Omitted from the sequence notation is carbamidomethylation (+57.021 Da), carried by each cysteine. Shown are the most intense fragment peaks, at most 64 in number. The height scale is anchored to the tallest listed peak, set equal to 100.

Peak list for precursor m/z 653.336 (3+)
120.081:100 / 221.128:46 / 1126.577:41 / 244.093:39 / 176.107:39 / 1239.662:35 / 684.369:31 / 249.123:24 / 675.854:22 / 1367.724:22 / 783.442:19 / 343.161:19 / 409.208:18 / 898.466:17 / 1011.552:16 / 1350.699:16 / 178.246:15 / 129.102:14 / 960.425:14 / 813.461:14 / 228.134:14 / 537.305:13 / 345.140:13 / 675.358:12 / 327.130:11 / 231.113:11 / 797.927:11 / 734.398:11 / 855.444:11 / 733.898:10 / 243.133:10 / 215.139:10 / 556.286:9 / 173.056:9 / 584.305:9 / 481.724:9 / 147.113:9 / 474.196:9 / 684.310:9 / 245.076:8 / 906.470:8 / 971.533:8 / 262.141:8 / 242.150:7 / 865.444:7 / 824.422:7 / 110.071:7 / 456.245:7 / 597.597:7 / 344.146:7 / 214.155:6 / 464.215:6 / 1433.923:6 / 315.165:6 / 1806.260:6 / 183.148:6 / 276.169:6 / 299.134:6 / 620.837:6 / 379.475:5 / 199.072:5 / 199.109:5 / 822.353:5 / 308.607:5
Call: FTDGAVQLDLDVFKFDK (confidence 99%)
Modified residues: none
Formula: C91H136N20O28
Calculated monoisotopic mass: 1956.9833 Da
Bonds covered: 14 of 16
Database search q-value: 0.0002
Precursor neutral mass: 1956.986 Da
Fragment assignments: 120.081 F immonium, 221.128 a2, 1126.577 y9, 244.093 DGA internal, 1239.662 y10, 684.369 y5, 249.123 b2, 675.854 y11-NH3 2+, 1367.724 y11, 783.442 y6, 343.161 DGAV internal, 409.208 y3, 898.466 y7, 1011.552 y8, 1350.699 y11-NH3, 129.102 y1-H2O, 228.134 VQ internal, 537.305 y4, 345.140 TDGA internal, 675.358 y11-H2O 2+, 231.113 b2-H2O, 797.927 y14 2+, 734.398 y12 2+ M+1, 855.444 y15 2+, 733.898 y12 2+, 173.056 DG internal, 147.113 y1, 474.196 b5-H2O, 262.141 y2, 242.150 QL internal, 456.245 VQLD internal, 344.146 DLD internal, 214.155 QL-CO internal, 276.169 FK internal

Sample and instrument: Source organism: Prevotella intermedia ATCC 25611 = DSM 20706. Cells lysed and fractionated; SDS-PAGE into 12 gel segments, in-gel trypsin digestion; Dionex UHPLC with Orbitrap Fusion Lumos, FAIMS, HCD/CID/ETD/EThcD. Sample conditions: strain: ATCC 25611. enzyme=trypsin. Fragmentation by HCD; spectra measured on Orbitrap Fusion Lumos.